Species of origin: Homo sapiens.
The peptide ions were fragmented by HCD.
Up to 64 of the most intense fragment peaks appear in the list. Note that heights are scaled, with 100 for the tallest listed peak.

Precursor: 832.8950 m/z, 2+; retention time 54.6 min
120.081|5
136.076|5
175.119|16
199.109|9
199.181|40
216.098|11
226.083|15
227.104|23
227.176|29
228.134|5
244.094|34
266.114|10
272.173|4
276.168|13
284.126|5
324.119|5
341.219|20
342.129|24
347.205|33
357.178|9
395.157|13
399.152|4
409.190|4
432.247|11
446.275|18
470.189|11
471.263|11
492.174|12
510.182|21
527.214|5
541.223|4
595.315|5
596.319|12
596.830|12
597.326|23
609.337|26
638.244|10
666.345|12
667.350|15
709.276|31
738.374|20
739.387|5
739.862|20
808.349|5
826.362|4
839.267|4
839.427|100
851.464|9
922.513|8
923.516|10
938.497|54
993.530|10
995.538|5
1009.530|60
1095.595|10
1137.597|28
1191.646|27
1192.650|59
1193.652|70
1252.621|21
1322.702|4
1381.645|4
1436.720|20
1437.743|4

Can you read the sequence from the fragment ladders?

Given a precursor m/z of 832.8950 and a charge of 2+, the neutral mass equals 1663.775 Da.

The y ladder begins at 19.018 (water plus a proton) and is read from the C-terminus:
y1 175.119: +156.101 = R
y2 276.168: +101.049 = T
y3 347.205: +71.037 = A
y4 446.275: +99.070 = V
y5 609.337: +163.062 = Y
y6 738.374: +129.037 = E
y7 839.427: +101.053 = T
y8 938.497: +99.070 = V
y9 1009.530: +71.033 = A
y10 1137.597: +128.067 = Q
y11 1252.621: +115.024 = D
Step from the final y ion to the whole peptide (MH+): 412.16 = a stretch that the mass alone does not identify

b series | from N-terminus | start H+ (1.007):
b(n) 284.126: +283.119 = a gap that fits P + W (order open)
b(n) 826.362: +542.236 = a stretch that the mass alone does not identify

From b 284.126, y 1252.621 and the neutral mass: 129.04 = E

Together the steps give [gap 283.119]EDQAVTEYVATR, with each open stretch written as its mass.

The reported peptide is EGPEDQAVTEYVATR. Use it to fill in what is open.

283.119 Da is EGP, whose residues add up to 283.117.
The peptide's calculated mass is 1663.769 Da.

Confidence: 99%
Annotation:
  136.08 imm Y
  175.12 y1
  199.11 internal-PE-CO
  216.10 internal-DQ-CO
  227.10 internal-PE
  244.09 internal-DQ
  266.11 b3-H2O
  276.17 y2
  284.13 b3
  324.12 internal-PED-H2O
  342.13 internal-PED
  347.21 y3
  395.16 b4-H2O
  399.15 internal-GPED
  446.28 y4
  470.19 internal-PEDQ
  510.18 b5-H2O
  541.22 internal-PEDQA
  609.34 y5
  638.24 b6-H2O
  709.28 b7-H2O
  738.37 y6
  739.86 y13 2+
  808.35 b8-H2O
  826.36 b8
  839.43 y7
  938.50 y8
  1009.53 y9
  1137.60 y10
  1252.62 y11